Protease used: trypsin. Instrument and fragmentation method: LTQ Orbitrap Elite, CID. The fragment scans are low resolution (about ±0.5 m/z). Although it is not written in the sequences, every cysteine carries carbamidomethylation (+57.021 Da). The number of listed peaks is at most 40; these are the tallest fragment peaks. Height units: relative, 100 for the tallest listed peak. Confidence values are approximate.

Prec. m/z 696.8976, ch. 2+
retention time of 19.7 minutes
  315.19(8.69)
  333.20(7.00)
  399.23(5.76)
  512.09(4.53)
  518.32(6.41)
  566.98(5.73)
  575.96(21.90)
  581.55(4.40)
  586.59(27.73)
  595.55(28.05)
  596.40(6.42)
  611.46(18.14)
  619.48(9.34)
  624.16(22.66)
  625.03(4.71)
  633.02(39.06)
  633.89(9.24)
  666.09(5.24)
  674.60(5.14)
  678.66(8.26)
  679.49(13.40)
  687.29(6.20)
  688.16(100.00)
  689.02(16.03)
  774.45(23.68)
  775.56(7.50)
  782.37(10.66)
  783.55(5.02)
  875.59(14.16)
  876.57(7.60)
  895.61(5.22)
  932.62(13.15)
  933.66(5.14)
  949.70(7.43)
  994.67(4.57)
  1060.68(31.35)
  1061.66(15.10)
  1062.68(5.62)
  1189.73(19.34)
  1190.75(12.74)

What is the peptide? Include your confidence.
IERVIYTGKEGK
Reliability: confident

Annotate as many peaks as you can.
315.19 [y3-H2O], 333.20 [y3], 399.23 [b3], 518.32 [y5], 566.98 [y10-H2O++], 575.96 [y10++], 595.55 [b10++], 611.46 [b5], 619.48 [y6], 624.16 [b11++], 688.16 [precursor-H2O++], 774.45 [b6], 775.56 [b6 isotope], 782.37 [y7], 783.55 [y7 isotope], 875.59 [b7], 876.57 [b7 isotope], 895.61 [y8], 932.62 [b8], 933.66 [b8 isotope], 994.67 [y9], 1060.68 [b9], 1061.66 [b9 isotope], 1189.73 [b10], 1190.75 [b10 isotope]